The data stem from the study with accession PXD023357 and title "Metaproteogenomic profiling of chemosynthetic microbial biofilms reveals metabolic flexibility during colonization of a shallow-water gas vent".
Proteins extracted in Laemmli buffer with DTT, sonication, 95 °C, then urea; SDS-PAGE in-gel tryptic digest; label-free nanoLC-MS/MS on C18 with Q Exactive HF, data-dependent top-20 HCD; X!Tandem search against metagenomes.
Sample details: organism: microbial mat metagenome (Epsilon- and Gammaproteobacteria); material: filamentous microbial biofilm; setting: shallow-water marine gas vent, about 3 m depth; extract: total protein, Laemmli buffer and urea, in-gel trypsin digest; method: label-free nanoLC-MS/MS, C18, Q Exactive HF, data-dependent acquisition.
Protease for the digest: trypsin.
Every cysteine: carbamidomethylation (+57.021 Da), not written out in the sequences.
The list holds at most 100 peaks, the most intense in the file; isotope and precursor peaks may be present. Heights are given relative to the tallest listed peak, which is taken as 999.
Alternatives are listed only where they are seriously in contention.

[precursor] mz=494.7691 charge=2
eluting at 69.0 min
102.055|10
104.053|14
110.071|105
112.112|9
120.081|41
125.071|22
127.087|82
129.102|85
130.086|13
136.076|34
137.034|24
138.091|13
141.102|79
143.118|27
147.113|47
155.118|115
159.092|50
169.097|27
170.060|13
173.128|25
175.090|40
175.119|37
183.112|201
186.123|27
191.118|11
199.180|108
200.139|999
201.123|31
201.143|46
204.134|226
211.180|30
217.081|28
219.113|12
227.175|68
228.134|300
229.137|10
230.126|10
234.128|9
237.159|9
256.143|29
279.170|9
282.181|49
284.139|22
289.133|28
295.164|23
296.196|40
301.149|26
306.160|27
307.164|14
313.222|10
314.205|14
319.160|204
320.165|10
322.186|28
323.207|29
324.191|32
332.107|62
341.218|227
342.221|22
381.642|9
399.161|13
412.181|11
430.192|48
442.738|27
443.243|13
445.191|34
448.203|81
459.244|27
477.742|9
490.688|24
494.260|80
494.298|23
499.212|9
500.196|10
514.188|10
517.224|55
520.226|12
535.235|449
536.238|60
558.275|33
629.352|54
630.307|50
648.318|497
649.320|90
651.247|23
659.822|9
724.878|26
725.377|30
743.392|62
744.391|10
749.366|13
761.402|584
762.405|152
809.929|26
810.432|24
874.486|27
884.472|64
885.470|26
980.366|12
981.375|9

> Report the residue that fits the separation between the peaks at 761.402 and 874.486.
Delta = 113.084; match: leucine or isoleucine (L/I) (residue mass 113.084).

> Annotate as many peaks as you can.
y1 +K = 147.113 | y2 +G = 204.134 | y3 +D = 319.160 | y4 +E = 448.203 | y5 +S = 535.235 | y6 +L = 648.318 | y7 +L = 761.402 | y8 +L = 874.486 | b2 +NL = 228.134 | b3 +L = 341.218 | y1-H2O = 129.102 | y1-NH3 = 130.086 | y2-H2O = 186.123 | y3-H2O = 301.149 | y4-H2O = 430.192 | y5-H2O = 517.224 | y6-H2O = 630.307 | y7-H2O = 743.392 | b3-H2O = 323.207 | b3-NH3 = 324.191 | a2 = 200.139 | a3 = 313.222 | internal LS-CO = 173.128 | internal LS-H2O = 183.112 | internal LL-CO = 199.180 | internal LS = 201.123 | internal SE = 217.081 | internal LL = 227.175 | internal LLS-H2O = 296.196 | internal LLS = 314.205 | internal SED = 332.107 | internal LSED = 445.191 | immonium E = 102.055 | a2 13C = 201.143 | b2 13C = 229.137 | y3 13C = 320.165 | b3 13C = 342.221 | y5 13C = 536.238 | y6 13C = 649.320 | y7-H2O 13C = 744.391 | y7 13C = 762.405

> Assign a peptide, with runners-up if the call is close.
NLLLSEDGK
Probability: 0.99

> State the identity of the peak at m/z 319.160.
m/z 319.160: y3, the last 3 residues (DGK), charge 1+.

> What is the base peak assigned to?
That's a2 at m/z 200.139, in other words the first 2 residues (NL), charge 1+, minus CO.

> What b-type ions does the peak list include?
b2 and b3.

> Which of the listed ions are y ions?
y1, y2, y3, y4, y5, y6, y7 and y8.